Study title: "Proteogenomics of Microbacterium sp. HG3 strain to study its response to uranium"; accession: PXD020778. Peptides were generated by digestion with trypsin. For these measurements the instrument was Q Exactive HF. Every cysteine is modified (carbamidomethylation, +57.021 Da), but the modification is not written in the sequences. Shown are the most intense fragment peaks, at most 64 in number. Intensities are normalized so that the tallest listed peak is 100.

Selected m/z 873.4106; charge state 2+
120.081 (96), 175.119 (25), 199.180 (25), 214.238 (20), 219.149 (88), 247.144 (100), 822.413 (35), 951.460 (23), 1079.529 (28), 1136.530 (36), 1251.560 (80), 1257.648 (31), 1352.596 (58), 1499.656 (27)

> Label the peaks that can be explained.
[(120.081, "immonium F"), (175.119, "y1"), (219.149, "a2"), (247.144, "b2"), (822.413, "y7"), (951.460, "y8"), (1079.529, "y10"), (1136.530, "y11"), (1251.560, "y12"), (1352.596, "y13"), (1499.656, "y14")]

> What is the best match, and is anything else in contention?
VFFTN(+0.98)GGAEANEYAVR
Est. probability: 99%

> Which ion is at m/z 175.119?
The peak at m/z 175.119 belongs to y1, i.e. the last residue (R), charge 1+.

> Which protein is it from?
Aspartate aminotransferase family protein (NMQ05_13280, A0ACD4B3J6, Microbacterium maritypicum), residues 122 to 137; the same sequence is also encoded elsewhere (other genes: 3).

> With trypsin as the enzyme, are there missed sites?
It has none.

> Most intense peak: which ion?
m/z 247.144: b2, the first 2 residues (VF), charge 1+.